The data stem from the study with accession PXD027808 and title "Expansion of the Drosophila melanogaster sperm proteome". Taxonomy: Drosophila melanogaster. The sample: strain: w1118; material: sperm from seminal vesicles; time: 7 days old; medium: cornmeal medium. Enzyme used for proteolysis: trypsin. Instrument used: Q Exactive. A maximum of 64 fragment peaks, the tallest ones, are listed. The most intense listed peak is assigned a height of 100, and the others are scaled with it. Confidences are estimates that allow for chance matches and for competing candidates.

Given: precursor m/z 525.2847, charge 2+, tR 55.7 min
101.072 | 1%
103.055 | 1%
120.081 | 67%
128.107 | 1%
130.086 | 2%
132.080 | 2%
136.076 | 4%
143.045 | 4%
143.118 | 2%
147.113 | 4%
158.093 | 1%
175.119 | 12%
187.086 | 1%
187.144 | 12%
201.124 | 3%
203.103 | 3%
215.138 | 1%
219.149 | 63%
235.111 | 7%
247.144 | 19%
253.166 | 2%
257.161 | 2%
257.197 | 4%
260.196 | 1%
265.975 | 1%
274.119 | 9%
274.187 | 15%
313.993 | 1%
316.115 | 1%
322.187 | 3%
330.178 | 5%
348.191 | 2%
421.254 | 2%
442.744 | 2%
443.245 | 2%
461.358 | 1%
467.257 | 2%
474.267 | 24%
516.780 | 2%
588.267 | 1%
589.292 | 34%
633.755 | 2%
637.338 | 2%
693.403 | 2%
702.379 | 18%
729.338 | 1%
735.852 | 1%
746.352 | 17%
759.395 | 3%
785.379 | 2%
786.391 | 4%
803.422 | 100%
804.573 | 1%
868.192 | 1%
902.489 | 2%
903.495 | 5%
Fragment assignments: 175.119 = y1 +R, 274.187 = y2 +V, 474.267 = y4 +AE, 589.292 = y5 +D, 702.379 = y6 +L, 803.422 = y7 +T, 902.489 = y8 +V, 247.144 = b2 +FV, 348.191 = b3 +T, 158.093 = y1-NH3, 257.161 = y2-NH3, 786.391 = y7-NH3, 442.744 = y8-H2O^2, 330.178 = b3-H2O, 219.149 = a2, 187.144 = internal TL-CO, 201.124 = internal VT, 215.138 = internal TL, 316.115 = internal DAE, 120.081 = F immonium
Top candidate: FVTLDAEVR (99%)
Mods: none | Formula: C47H76N12O15 | Monoisotopic mass: 1048.5553 Da | Bonds covered: 7 of 8 | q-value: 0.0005 | From protein: AT22944p (tous, Q8IHA3) | Location: 1092-1100 | Protein's organism: Drosophila melanogaster | Measured neutral mass: 1048.555 Da | Order not shown by the fragments: A6-E7